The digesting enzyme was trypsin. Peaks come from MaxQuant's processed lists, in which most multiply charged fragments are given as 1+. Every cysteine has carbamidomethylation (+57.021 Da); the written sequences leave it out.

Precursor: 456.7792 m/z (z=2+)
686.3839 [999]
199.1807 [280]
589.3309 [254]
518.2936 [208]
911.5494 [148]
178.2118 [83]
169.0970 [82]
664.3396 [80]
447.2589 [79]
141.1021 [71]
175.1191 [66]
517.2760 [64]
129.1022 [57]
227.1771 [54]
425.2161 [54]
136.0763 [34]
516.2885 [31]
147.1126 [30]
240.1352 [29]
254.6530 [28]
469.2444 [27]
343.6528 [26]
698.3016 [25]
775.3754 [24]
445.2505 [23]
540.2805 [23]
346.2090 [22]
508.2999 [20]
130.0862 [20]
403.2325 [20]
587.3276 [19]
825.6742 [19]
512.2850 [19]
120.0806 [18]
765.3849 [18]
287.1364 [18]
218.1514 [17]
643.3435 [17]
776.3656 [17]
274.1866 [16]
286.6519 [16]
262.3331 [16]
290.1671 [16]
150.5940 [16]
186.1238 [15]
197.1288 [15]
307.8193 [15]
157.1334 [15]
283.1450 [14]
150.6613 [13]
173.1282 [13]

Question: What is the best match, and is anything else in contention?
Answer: IIPAATGAAK
Match probability: 0.99
Not ruled out: -

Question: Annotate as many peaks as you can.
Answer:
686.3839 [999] y8
199.1807 [280] a2
589.3309 [254] y7
518.2936 [208] y6
911.5494 [148] ?
178.2118 [83] ?
169.0970 [82] internal PA
664.3396 [80] ?
447.2589 [79] y5
141.1021 [71] internal PA-CO
175.1191 [66] ?
517.2760 [64] ?
129.1022 [57] y1-H2O
227.1771 [54] b2
425.2161 [54] ?
136.0763 [34] ?
516.2885 [31] ?
147.1126 [30] y1
240.1352 [29] internal PAA
254.6530 [28] ?
469.2444 [27] internal PAATGA
343.6528 [26] ?
698.3016 [25] ?
775.3754 [24] ?
445.2505 [23] ?
540.2805 [23] ?
346.2090 [22] y4
508.2999 [20] ?
130.0862 [20] y1-NH3
403.2325 [20] ?
587.3276 [19] ?
825.6742 [19] ?
512.2850 [19] ?
120.0806 [18] ?
765.3849 [18] ?
287.1364 [18] ?
218.1514 [17] y2
643.3435 [17] ?
776.3656 [17] ?
274.1866 [16] ?
286.6519 [16] y7-NH3^2
262.3331 [16] ?
290.1671 [16] ?
150.5940 [16] ?
186.1238 [15] ?
197.1288 [15] ?
307.8193 [15] ?
157.1334 [15] ?
283.1450 [14] ?
150.6613 [13] ?
173.1282 [13] ?

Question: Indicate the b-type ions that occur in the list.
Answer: b2.

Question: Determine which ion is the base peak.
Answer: That's y8 at m/z 686.3839, in other words the last 8 residues (PAATGAAK), charge 1+.